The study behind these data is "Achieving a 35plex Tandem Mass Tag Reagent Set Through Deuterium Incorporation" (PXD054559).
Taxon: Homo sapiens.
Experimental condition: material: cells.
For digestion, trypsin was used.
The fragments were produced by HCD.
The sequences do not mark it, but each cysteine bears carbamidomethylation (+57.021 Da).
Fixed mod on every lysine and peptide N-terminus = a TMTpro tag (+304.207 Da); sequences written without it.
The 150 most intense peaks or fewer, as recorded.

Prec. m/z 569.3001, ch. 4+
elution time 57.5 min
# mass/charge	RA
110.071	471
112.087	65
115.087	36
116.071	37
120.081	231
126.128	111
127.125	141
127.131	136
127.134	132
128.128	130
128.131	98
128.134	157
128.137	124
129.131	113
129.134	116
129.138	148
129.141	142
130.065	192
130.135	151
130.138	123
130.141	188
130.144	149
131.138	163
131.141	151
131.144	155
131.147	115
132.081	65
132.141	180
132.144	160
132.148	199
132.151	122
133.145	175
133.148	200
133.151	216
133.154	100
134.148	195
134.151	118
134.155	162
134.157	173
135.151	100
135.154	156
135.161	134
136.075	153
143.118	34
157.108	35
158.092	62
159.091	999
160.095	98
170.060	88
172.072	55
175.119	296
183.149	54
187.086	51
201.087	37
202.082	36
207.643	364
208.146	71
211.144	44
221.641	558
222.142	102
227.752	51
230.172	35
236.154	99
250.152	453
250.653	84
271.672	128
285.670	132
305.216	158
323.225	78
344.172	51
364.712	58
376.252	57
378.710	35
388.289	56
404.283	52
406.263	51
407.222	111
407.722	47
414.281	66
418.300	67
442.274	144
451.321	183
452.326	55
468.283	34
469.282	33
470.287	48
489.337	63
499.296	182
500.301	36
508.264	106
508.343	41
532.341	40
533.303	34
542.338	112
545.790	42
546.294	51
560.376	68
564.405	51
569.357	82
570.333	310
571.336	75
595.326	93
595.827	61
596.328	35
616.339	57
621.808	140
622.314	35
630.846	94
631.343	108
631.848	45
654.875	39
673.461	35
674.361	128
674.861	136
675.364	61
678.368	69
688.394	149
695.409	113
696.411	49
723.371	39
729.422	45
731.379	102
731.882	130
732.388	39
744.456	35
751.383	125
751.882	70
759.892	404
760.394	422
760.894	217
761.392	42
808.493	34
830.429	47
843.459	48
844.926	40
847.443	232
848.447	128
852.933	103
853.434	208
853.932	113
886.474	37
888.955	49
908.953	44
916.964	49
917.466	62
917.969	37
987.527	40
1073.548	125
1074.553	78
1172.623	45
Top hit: HGAWGNSAVSRPLEFWR, very high
Formula: C98[13C]7H153N29[15N]2O26
Calculated mass: 2273.1779 Da
Error: -2.9 ppm
Matched intensity: 77%
Bonds covered: 12 of 16
Taxon: Homo sapiens
Neutral mass: 2273.171 Da
Order not fixed by the main ion series: S10-R11, P12-E14, F15-W16
Labelled peaks: 110.071 imm(H); 112.087 imm(R-NH3); 120.081 imm(F); 126.128 reporter; 127.125 reporter; 127.131 reporter; 127.134 reporter; 128.128 reporter; 128.131 reporter; 128.134 reporter; 128.137 reporter; 129.131 reporter; 129.134 reporter; 129.138 reporter; 129.141 reporter; 130.135 reporter; 130.138 reporter; 130.141 reporter; 130.144 reporter; 131.138 reporter; 131.141 reporter; 131.144 reporter; 131.147 reporter; 132.141 reporter; 132.144 reporter; 132.148 reporter; 132.151 reporter; 133.145 reporter; 133.148 reporter; 133.151 reporter; 133.154 reporter; 134.148 reporter; 134.151 reporter; 134.155 reporter; 134.157 reporter; 135.151 reporter; 135.154 reporter; 135.161 reporter; 157.108 y1-H2O; 158.092 y1-NH3; 159.091 imm(W); 160.095 imm(W) M+1; 172.072 internal-GN; 175.119 y1; 183.149 internal-PL-CO; 202.082 internal-NS; 211.144 internal-PL; 221.641 b1^2; 222.142 b1^2 M+1; 250.152 b2^2; 250.653 b2^2 M+1; 285.670 b3^2; 305.216 whole tag; 344.172 y2-NH3; 378.710 b4^2; 407.222 b5^2; 407.722 b5^2 M+1; 414.281 a1; 442.274 b1; 499.296 b2; 500.301 b2 M+1; 508.264 y3; 542.338 a3; 545.790 y8^2; 546.294 y8^2 M+1; 595.326 y9^2; 595.827 y9^2 M+1; 596.328 y9^2 M+2; 630.846 y10^2; 631.343 y10^2 M+1; 631.848 y10^2 M+2; 674.361 y11^2; 674.861 y11^2 M+1; 675.364 y11^2 M+2; 731.379 y12^2; 731.882 y12^2 M+1; 732.388 y12^2 M+2; 751.383 y13-NH3^2; 751.882 y13-NH3^2 M+1; 759.892 y13^2; 760.394 y13^2 M+1; 760.894 y13^2 M+2; 761.392 y13^2 M+3; 830.429 y6-NH3; 847.443 y6; 848.447 y6 M+1; 852.933 y14^2; 853.434 y14^2 M+1; 853.932 y14^2 M+2; 916.964 y16^2; 917.466 y16^2 M+1; 917.969 y16^2 M+2; 1073.548 y8-NH3; 1074.553 y8-NH3 M+1; 1172.623 y9-NH3